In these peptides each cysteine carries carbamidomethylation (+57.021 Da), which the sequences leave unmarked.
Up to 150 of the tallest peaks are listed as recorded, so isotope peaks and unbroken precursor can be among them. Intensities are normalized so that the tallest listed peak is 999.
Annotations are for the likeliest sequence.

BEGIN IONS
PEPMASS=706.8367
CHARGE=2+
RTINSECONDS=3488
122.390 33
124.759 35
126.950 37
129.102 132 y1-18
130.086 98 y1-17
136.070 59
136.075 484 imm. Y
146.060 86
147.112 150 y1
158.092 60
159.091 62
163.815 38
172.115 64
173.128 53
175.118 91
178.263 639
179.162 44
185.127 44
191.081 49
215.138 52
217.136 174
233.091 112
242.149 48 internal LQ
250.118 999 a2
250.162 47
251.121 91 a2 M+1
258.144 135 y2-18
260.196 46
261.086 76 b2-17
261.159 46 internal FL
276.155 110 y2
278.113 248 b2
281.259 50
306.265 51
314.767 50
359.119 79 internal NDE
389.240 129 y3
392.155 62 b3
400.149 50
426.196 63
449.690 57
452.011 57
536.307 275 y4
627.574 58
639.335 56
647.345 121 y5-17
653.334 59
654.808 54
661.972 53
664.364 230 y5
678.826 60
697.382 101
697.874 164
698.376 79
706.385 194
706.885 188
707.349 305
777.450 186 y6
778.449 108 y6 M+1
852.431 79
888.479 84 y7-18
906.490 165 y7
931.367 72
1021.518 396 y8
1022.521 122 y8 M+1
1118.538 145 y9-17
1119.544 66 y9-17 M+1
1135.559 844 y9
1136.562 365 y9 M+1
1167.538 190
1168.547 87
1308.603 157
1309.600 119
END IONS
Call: NYNDELQFLEK
How sure: confident
Mass error: -2.2 ppm
Share of listed intensity explained: 58%
Cleavages seen: 9 of 10
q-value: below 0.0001
Observed mass: 1411.659 Da
Residues whose order the peaks leave open: N1-Y2

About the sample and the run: Sample conditions: organism: Papio (baboon). Digestion: trypsin. Precursors were fragmented using HCD; instrument: Orbitrap Fusion Lumos.